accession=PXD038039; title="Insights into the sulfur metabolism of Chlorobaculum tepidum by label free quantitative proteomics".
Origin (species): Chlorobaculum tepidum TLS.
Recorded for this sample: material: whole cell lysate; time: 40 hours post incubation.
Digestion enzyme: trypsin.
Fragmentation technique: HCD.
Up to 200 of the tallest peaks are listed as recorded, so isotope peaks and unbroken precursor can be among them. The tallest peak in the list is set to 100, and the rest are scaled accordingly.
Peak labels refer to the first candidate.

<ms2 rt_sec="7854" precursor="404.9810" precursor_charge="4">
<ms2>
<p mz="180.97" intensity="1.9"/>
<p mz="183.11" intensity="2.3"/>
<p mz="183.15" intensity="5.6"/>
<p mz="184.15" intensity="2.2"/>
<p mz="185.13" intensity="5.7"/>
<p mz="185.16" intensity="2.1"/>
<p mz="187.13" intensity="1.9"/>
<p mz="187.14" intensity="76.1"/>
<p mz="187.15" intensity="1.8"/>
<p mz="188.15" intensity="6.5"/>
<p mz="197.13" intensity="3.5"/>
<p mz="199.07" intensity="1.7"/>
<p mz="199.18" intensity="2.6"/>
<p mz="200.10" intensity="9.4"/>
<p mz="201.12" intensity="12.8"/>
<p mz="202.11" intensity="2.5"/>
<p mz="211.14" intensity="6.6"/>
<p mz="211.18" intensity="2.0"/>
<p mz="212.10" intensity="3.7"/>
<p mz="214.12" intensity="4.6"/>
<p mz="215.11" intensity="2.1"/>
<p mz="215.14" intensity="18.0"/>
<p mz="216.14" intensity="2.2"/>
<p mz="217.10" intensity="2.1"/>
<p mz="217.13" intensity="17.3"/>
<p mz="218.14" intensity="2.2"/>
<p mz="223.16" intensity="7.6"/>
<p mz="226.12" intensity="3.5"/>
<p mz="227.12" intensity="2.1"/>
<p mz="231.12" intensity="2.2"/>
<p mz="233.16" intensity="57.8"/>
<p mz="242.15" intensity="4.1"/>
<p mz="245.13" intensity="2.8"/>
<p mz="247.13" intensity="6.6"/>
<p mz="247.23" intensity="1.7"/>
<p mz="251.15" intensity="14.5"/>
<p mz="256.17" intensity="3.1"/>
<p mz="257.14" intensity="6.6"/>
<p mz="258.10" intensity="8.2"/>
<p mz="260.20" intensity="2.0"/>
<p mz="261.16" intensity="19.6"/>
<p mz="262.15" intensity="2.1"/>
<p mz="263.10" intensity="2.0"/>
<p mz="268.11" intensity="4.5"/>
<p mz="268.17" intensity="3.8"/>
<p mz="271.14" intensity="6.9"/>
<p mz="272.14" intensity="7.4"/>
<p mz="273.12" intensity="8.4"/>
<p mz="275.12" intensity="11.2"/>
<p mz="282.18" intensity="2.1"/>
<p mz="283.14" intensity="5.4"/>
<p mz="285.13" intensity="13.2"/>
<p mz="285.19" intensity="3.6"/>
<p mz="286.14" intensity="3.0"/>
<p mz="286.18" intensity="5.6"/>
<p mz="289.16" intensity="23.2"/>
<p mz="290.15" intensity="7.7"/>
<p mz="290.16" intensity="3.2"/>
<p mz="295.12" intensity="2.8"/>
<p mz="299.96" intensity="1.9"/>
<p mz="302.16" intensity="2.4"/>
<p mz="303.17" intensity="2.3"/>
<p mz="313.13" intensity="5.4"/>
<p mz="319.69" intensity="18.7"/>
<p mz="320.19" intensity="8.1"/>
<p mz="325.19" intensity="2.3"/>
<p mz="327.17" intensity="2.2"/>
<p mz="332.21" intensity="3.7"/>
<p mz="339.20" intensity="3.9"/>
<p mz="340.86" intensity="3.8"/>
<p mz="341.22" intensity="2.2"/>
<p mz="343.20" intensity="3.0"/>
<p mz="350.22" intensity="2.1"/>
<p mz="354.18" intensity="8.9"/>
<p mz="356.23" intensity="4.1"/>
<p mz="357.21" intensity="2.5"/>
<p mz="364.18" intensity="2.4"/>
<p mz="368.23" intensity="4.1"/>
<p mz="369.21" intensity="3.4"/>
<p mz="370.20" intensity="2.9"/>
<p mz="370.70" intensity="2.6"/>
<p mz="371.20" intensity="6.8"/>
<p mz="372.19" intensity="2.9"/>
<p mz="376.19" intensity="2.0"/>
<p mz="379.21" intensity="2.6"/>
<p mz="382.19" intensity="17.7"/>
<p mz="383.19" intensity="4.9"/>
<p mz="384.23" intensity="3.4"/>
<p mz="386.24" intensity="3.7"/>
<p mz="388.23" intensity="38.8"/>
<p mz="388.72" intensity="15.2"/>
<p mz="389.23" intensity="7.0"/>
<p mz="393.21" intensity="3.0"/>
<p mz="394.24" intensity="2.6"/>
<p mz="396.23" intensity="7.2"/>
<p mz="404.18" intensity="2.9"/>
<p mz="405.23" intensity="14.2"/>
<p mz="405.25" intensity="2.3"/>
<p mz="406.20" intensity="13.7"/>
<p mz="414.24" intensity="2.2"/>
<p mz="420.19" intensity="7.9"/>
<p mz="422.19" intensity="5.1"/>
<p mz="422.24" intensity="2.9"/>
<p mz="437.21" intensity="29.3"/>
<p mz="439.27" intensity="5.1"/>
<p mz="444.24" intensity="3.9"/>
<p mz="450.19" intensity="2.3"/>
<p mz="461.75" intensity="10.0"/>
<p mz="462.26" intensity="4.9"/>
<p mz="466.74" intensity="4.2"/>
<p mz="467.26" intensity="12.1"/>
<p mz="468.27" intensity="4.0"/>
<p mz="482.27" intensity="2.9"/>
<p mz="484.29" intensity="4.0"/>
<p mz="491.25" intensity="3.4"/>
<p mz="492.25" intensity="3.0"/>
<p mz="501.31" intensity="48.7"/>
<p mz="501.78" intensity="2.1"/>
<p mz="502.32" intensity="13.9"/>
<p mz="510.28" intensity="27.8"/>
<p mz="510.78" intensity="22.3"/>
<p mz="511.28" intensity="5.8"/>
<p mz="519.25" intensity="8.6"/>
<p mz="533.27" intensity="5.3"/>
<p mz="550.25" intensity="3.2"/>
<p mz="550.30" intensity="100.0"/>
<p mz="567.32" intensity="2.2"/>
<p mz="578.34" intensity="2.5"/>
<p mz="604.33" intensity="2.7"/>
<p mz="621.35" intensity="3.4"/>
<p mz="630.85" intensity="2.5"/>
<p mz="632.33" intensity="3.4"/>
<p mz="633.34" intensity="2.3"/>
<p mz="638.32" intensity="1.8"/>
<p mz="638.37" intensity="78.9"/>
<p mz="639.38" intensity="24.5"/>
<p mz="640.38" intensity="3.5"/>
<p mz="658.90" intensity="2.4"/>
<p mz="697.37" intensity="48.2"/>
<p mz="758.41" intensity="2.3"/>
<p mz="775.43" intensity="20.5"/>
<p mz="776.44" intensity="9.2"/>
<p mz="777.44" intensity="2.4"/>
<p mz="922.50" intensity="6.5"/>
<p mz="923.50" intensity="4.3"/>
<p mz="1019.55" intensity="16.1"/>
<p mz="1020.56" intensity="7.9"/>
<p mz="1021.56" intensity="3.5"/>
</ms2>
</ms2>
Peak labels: 289.16: y3, 501.31: y5, 638.37: y6, 319.69: y6²⁺, 775.43: y7, 922.50: y8, 461.75: y8²⁺, 1019.55: y9, 510.28: y9²⁺, 630.85: y12²⁺, 215.14: b2, 286.18: b3, 357.21: b4, 215.11: y2-NH3, 272.14: y3-NH3, 371.20: y4-NH3, 484.29: y5-NH3, 621.35: y6-NH3, 758.41: y7-NH3, 197.13: b2-H2O, 268.17: b3-H2O, 339.20: b4-H2O, 467.26: b6-H2O, 187.14: a2, 183.15: IP-CO internal, 185.13: LA internal, 200.10: AAG internal, 211.14: IP internal, 214.12: AAA internal, 217.13: PF-CO internal, 223.16: HL-CO internal, 242.15: AGI internal, 245.13: PF internal, 247.13: HH-CO internal, 251.15: HL internal, 256.17: LAA internal, 257.14: FH-CO internal, 271.14: AAAG internal, 275.12: HH internal, 285.13: FH internal, 350.22: HLV internal, 382.19: PFH internal, 422.19: FHH internal, 519.25: PFHH internal, 632.33: PFHHL internal, 188.15: a2+i, 216.14: b2+i, 218.14: PF-CO internal+i, 286.14: FH internal+i, 290.16: y3+i, 320.19: y6²⁺+i, 383.19: PFH internal+i, 462.26: y8²⁺+i, 468.27: b6-H2O+i, 502.32: y5+i, 510.78: y9²⁺+i, 511.28: y9²⁺+2i, 633.34: PFHHL internal+i, 639.38: y6+i, 640.38: y6+2i, 776.44: y7+i, 777.44: y7+2i, 923.50: y8+i, 1020.56: y9+i, 1021.56: y9+2i
ID: TLAAAGIPFHHLVGGR
Match probability: 98%
Lower-ranked matches: none
Precursor error: +0.1 ppm
Intensity explained: 54%
Cleavages seen: 9 of 15
Organism: Chlorobaculum tepidum